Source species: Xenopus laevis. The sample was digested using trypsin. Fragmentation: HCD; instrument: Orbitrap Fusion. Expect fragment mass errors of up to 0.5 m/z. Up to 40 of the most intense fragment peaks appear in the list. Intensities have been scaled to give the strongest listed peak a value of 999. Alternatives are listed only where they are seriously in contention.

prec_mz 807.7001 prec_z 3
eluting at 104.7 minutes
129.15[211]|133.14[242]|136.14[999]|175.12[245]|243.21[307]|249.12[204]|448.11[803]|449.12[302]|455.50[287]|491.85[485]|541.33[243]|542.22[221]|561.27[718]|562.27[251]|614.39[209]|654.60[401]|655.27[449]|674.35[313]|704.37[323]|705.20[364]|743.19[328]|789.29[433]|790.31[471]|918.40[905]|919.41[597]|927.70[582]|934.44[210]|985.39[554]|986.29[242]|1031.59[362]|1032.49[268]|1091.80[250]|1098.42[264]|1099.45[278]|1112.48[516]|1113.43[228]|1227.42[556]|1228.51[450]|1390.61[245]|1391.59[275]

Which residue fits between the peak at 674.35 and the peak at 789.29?
The match is aspartate (D): gap 114.94, residue mass 115.03.

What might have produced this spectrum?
{"GQTEHDEGMLEYLEDIIGSER": 0.99}

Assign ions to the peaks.
136.14  Imm-Y
175.12  y1
448.11  y4
449.12  y4 isotope
561.27  y5
562.27  y5 isotope
614.39  b11^2+
674.35  y6
789.29  y7
918.40  y8
919.41  y8 isotope
985.39  b9
986.29  b9 isotope
1031.59  y9
1032.49  y9 isotope
1098.42  b10
1227.42  b11
1228.51  b11 isotope
1390.61  b12

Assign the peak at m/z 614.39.
m/z 614.39: b11^2+, the first 11 residues (GQTEHDEGMLE), charge 2+.

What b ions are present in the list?
b9, b10, b11 and b12.